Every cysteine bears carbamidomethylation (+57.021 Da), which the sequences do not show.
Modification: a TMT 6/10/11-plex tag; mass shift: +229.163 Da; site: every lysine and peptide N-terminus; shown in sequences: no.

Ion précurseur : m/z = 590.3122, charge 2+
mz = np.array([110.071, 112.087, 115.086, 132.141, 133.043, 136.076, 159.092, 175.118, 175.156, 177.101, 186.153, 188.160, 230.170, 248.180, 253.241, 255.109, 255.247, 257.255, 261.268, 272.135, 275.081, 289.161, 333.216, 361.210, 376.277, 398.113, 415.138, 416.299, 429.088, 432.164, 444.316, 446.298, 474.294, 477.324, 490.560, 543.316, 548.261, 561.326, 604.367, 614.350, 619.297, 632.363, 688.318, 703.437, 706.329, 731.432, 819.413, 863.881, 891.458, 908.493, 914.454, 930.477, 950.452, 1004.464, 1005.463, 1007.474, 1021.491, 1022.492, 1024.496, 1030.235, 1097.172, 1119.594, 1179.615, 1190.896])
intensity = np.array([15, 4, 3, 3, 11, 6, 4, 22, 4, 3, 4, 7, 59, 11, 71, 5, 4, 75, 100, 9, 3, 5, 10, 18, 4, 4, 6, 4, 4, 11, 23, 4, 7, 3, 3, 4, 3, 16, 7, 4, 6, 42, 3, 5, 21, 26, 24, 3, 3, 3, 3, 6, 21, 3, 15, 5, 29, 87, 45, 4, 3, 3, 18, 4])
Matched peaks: 175.118 is y1, 289.161 is y2, 548.261 is y4, 619.297 is y5, 706.329 is y6, 819.413 is y7, 361.210 is b1, 474.294 is b2, 561.326 is b3, 632.363 is b4, 731.432 is b5, 891.458 is b6, 272.135 is y2-NH3, 432.164 is y3-NH3, 688.318 is y6-H2O, 543.316 is b3-H2O, 614.350 is b4-H2O, 333.216 is a1, 446.298 is a2, 604.367 is a4, 703.437 is a5, 1179.615 is precursor, 112.087 is imm(R-NH3), 133.043 is imm(C(cam)), 230.170 is tag ion
Assignment: MISAVCNR
ID confidence: 99%
Could also be: -
Error: -0.4 ppm
Share of listed intensity explained: 36%
Backbone bonds with an ion: 7 of 7
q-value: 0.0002
Observed mass: 1178.610 Da
Order not shown by the fragments: none

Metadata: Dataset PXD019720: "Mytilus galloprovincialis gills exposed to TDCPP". The sample was sourced from Mytilus galloprovincialis. Sample details: run type: fraction series; material: gills; mixed conditions: control, solvent control (acetone) and TDCPP 10 µg/L at 7 and 28 days; extract: high pH reversed-phase peptide fraction; fraction: fraction 7. Enzymatic digestion was performed using trypsin. Instrument used: LTQ Orbitrap Elite.